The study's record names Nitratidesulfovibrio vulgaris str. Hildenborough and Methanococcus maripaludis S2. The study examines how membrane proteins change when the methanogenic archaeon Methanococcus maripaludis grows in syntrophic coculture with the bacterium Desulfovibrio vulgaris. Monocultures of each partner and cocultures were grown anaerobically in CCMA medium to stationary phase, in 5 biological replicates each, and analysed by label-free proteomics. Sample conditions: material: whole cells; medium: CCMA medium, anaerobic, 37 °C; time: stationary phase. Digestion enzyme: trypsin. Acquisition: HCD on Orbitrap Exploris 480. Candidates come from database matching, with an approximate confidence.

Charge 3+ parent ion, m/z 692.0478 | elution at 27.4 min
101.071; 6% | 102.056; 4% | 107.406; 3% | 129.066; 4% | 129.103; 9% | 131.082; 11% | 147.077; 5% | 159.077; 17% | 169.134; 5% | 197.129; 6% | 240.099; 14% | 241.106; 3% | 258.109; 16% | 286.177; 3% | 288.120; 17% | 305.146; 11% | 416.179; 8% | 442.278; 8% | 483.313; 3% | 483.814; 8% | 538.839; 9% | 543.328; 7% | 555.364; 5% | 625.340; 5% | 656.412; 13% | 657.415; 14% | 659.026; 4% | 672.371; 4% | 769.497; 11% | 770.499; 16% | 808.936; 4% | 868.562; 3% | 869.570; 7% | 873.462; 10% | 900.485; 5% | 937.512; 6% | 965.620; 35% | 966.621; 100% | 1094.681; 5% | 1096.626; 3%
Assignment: VTKEDFVGGLKEVEPSALR, probability 90%
Modifications: none | Precursor mass error: +5.3 ppm | Bonds covered: 7 of 18 | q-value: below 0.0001 | Organism: Methanococcus maripaludis | Neutral mass: 2073.122 Da
Fragment matches: 543.328: y5, 672.371: y6 +E, 900.485: y8 +EV, 808.936: y15^2+, 873.462: y16^2+ +E, 937.512: y17^2+ +K, 625.340: y17^3+, 659.026: y18^3+ +T, 102.056: immonium E
Likely interfering peptide: SAEQPVLTIRPVA, 2+, precursor 690.90. Ions: 159.077: b2, 286.177: y3, 288.120: b3, 416.179: b4, 442.278: y4, 555.364: y5, 656.412: y6, 769.497: y7, 868.562: y8, 965.620: y9